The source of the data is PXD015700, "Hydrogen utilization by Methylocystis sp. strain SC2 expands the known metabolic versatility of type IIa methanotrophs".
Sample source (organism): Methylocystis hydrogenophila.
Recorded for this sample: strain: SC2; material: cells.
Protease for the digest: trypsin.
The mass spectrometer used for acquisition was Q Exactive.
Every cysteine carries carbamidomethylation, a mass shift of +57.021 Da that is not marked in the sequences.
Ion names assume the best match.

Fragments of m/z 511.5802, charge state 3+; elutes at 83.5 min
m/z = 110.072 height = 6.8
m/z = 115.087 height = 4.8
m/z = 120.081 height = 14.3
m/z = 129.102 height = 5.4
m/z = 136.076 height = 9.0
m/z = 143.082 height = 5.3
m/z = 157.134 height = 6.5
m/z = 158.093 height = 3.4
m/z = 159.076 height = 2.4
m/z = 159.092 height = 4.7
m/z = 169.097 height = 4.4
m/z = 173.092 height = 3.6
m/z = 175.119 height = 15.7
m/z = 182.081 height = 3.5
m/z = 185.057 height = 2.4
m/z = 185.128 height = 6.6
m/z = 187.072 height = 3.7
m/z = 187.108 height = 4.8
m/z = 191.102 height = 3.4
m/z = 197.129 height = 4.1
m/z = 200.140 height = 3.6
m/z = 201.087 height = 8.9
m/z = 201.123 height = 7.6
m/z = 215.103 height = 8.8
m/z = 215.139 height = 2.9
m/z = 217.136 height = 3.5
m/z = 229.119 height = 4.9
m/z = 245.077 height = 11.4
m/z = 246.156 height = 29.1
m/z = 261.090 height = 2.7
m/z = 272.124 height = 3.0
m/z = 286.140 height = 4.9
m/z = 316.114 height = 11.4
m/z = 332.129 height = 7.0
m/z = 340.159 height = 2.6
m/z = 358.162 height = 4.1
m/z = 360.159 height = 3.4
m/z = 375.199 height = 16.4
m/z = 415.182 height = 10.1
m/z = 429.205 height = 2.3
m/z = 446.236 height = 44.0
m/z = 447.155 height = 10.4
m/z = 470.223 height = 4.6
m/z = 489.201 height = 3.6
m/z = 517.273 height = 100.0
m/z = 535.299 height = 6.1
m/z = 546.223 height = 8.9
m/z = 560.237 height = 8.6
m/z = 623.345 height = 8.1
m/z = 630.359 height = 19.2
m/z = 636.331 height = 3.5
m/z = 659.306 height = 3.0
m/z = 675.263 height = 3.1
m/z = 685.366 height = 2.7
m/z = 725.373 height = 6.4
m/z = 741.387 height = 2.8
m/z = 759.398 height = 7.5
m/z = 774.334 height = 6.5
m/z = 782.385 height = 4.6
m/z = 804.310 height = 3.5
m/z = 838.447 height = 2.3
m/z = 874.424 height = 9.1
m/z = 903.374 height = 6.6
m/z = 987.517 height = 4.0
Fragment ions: y1 +R 175.119, y2 +A 246.156, y3 +E 375.199, y4 +A 446.236, y5 +A 517.273, y6 +I 630.359, y7 +E 759.398, y8 +D 874.424, y9 +L 987.517, b2 +VD 215.103, b3 +A 286.140, b4 +E 415.182, b5 +M 546.223, b6 +L 659.306, b7 +D 774.334, b8 +E 903.374, y1-NH3 158.093, y4-NH3 429.205, y7-H2O 741.387, a2 187.108, int(AA-CO) 115.087, int(AA) 143.082, int(IA-CO) 157.134, int(DA-CO) 159.076, int(AE-CO) 173.092, int(IA) 185.128, int(DA) 187.072, int(AE) 201.087, int(LD-CO) 201.123, int(LD) 229.119, int(DE) 245.077, int(EM) 261.090, int(AAE) 272.124, int(DAE) 316.114, int(AEM) 332.129, int(LDE) 358.162, int(MLD) 360.159, int(DAEM) 447.155, int(EMLD) 489.201
Interpretation: VDAEMLDEIAAEAR (prob. 99%)
Error: -0.0 ppm; Cleavages seen: 12 of 13; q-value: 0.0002; Protein: Formate dehydrogenase subunit gamma (EHO51_01445, A0A3G8M0S5); Measured neutral mass: 1531.719 Da